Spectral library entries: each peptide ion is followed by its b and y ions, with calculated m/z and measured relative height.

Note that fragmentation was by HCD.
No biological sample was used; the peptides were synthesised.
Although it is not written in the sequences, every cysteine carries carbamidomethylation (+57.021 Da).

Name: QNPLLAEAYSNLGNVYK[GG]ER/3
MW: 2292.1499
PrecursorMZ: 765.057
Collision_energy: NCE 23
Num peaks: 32
175.119 6 y1
243.109 36 b2
304.162 8 y2
340.162 3 b3
404.719 2 y5(2+)
453.246 5 b4
461.741 1 y6(2+)
490.251 4 y7(2+)
546.299 9 y3
546.793 5 y8(2+)
566.330 11 b5
603.815 3 y9(2+)
637.367 8 b6
647.331 9 y10(2+)
709.363 41 y4
728.863 13 y11(2+)
766.409 7 b7
808.431 12 y5
828.902 29 y13(2+)
837.446 10 b8
864.421 73 y14(2+)
920.963 34 y15(2+)
922.474 13 y6
977.505 5 y16(2+)
979.496 55 y7
1000.510 5 b9
1026.031 100 y17(2+)
1087.542 3 b10
1092.580 8 y8
1201.585 4 b11
1206.623 6 y9
1293.655 8 y10

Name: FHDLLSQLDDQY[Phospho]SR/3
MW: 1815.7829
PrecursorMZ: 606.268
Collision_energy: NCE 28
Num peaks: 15
175.119 19 y1
262.151 8 y2
285.135 4 b2
357.184 5 b6(2+)
400.162 10 b3
421.214 7 b7(2+)
505.181 43 y3
513.246 31 b4
626.330 54 b5
633.239 23 y4
713.362 16 b6
748.266 69 y5
841.420 51 b7
863.293 100 y6
976.377 44 y7

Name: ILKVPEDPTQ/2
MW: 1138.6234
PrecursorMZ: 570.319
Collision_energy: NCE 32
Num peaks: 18
147.076 94 y1
227.175 25 b2
248.124 26 y2
345.177 65 y3
355.270 28 b3
398.234 3 b7(2+)
446.761 4 b8(2+)
454.339 100 b4
460.204 22 y4
551.392 3 b5
589.246 1 y5
680.434 8 b6
686.299 89 y6
785.368 26 y7
795.461 27 b7
913.463 66 y8
993.562 15 b9
1026.547 24 y9

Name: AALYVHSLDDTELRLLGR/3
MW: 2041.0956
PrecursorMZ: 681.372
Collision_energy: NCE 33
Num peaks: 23
143.081 6 b2
175.119 5 y1
232.140 1 y2
256.166 31 b3
364.250 14 y6(2+)
419.229 11 b4
458.309 3 y4
479.296 29 y8(2+)
518.297 3 b5
536.809 16 y9(2+)
594.323 5 y10(2+)
650.865 13 y11(2+)
655.356 5 b6
694.381 68 y12(2+)
727.494 3 y6
742.388 2 b7
762.910 100 y13(2+)
812.444 47 y14(2+)
893.976 36 y15(2+)
950.518 9 y16(2+)
957.584 5 y8
1072.611 2 y9
1085.526 2 b10

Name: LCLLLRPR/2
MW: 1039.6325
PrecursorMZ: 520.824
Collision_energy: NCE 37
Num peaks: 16
175.119 29 y1
271.182 4 y4(2+)
272.172 41 y2
274.122 100 b2
327.724 8 y5(2+)
384.266 25 y6(2+)
387.206 46 b3
428.273 10 y3
464.281 87 y7(2+)
500.290 8 b4
541.357 24 y4
654.441 29 y5
767.525 36 y6
769.475 10 b6
866.528 5 b7
927.556 16 y7

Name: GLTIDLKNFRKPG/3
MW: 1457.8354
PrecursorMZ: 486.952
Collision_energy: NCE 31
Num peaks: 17
171.113 16 b2
173.092 10 y2
272.160 12 b3
301.187 2 y3
359.703 2 y6(2+)
385.245 3 b4
423.751 7 y7(2+)
457.288 2 y4
480.293 25 y8(2+)
537.806 57 y9(2+)
594.348 35 y10(2+)
604.357 7 y5
644.872 100 y11(2+)
718.399 17 y6
846.494 5 y7
959.578 2 y8
1074.605 4 y9

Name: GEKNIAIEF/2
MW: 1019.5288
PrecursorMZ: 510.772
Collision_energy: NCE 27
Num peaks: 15
166.086 100 y1
187.071 4 b2
295.129 36 y2
307.169 10 b6(2+)
315.166 3 b3
363.711 6 b7(2+)
408.213 7 y3
428.232 4 b8(2+)
429.209 6 b4
479.250 3 y4
542.293 27 b5
613.330 76 b6
726.414 98 b7
834.472 7 y7
855.457 48 b8

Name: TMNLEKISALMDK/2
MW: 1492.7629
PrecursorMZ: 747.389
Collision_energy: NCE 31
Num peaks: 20
147.113 31 y1
233.095 92 b2
262.140 35 y2
393.180 40 y3
506.264 23 y4
574.323 5 y10(2+)
577.301 26 y5
631.345 96 y11(2+)
664.333 100 y6
696.865 14 y12(2+)
717.360 21 b6
777.417 84 y7
830.444 15 b7
905.512 4 y8
917.476 5 b8
988.513 7 b9
1034.555 3 y9
1101.597 8 b10
1232.638 3 b11
1261.682 61 y11

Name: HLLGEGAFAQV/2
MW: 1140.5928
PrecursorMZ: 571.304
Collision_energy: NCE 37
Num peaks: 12
118.086 9 y1
246.145 10 y2
251.150 37 b2
304.164 4 b6(2+)
339.682 3 b7(2+)
364.234 9 b3
421.256 7 b4
550.298 10 b5
607.320 32 b6
678.357 100 b7
825.425 42 b8
896.462 12 b9

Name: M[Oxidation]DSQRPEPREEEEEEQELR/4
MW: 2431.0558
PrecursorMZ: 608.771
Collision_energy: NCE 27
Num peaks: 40
175.119 24 y1
263.070 19 b2
273.156 9 y4(2+)
288.203 57 y2
317.634 6 b5(2+)
337.677 4 y5(2+)
350.102 2 b3
402.198 2 y6(2+)
417.246 64 y3
430.682 4 b7(2+)
500.884 4 b12(3+)
543.898 21 b13(3+)
545.304 100 y4
557.259 1 b9(2+)
586.913 25 b14(3+)
595.762 7 y9(2+)
600.275 33 y14(3+)
629.927 10 b15(3+)
634.261 2 b5
652.308 6 y15(3+)
672.613 2 b16(3+)
674.347 62 y5
686.302 6 b11(2+)
694.994 17 y16(3+)
715.627 1 b17(3+)
724.005 73 y17(3+)
738.334 2 y11(2+)
750.823 25 b12(2+)
753.322 3 b18(3+)
762.347 71 y18(3+)
786.860 22 y12(2+)
803.389 20 y6
815.344 73 b13(2+)
860.357 4 b7
879.865 73 b14(2+)
899.908 11 y14(2+)
932.432 4 y7
944.387 24 b15(2+)
1008.416 6 b16(2+)
1072.937 2 b17(2+)